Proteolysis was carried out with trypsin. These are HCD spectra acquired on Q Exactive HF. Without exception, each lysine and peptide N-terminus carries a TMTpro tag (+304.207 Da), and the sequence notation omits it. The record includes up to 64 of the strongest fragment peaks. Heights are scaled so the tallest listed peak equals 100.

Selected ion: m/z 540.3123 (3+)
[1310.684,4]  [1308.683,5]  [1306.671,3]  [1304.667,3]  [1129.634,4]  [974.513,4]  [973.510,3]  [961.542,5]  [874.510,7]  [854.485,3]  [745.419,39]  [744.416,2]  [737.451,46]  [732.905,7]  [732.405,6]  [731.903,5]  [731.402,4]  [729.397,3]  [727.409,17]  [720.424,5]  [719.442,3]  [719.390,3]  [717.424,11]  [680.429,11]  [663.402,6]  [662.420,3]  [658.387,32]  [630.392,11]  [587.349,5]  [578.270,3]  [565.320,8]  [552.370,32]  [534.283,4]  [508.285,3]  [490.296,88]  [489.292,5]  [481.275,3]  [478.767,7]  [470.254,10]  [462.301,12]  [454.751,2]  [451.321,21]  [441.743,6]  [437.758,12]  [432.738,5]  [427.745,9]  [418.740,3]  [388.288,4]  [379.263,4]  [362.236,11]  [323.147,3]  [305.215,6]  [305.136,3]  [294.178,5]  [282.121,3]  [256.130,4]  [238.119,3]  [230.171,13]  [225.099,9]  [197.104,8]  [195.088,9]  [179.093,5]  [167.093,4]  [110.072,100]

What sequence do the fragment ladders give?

The precursor is at m/z 540.3123, its charge is 3+, and its neutral mass is 1617.915 Da.

y ladder (C-terminus first), start = water + proton (19.018):
y1 451.321: +432.303 = K(+304.21)
y2 552.370: +101.049 = T
y3 680.429: +128.059 = Q
y4 737.451: +57.022 = G
y5 874.510: +137.059 = H
y6 961.542: +87.032 = S
y8 1129.634: +168.092 = a gap that fits A + P (order open)
Last y -> MH+ (whole peptide): 489.29 = a gap that fits A + N, or G + Q, after taking off the terminal +304.21 (order open)

From the N-terminus, the b series, with one proton (1.007) as its origin:
b1 362.236: +361.229 = G with the terminal +304.21
b2 490.296: +128.060 = Q
b3 587.349: +97.053 = P
b4 658.387: +71.038 = A
b5 745.419: +87.032 = S

Matched to GQPASHGQTK, 1617.908 Da calc.

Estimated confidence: firm
Assigned peaks: 451.321 is y1+; 552.370 is y2+; 680.429 is y3+; 737.451 is y4+; 874.510 is y5+; 437.758 is y5++; 961.542 is y6+; 481.275 is y6++; 1129.634 is y8+; 565.320 is y8++; 362.236 is b1+; 490.296 is b2+; 587.349 is b3+; 658.387 is b4+; 745.419 is b5+; 441.743 is b6++; 470.254 is b7++; 534.283 is b8++; 662.420 is y3-H2O+; 663.402 is y3-NH3+; 719.442 is y4-H2O+; 720.424 is y4-NH3+; 508.285 is y7-NH3++; 727.409 is b5-H2O+; 432.738 is b6-H2O++; 462.301 is a2+; 630.392 is a4+; 717.424 is a5+; 167.093 is int HG-CO; 195.088 is int HG; 197.104 is int SH-CO; 225.099 is int SH; 238.119 is int PAS-H2O; 256.130 is int PAS; 282.121 is int SHG; 323.147 is int HGQ; 578.270 is int PASHGQ; 110.072 is imm. H; 305.215 is intact tag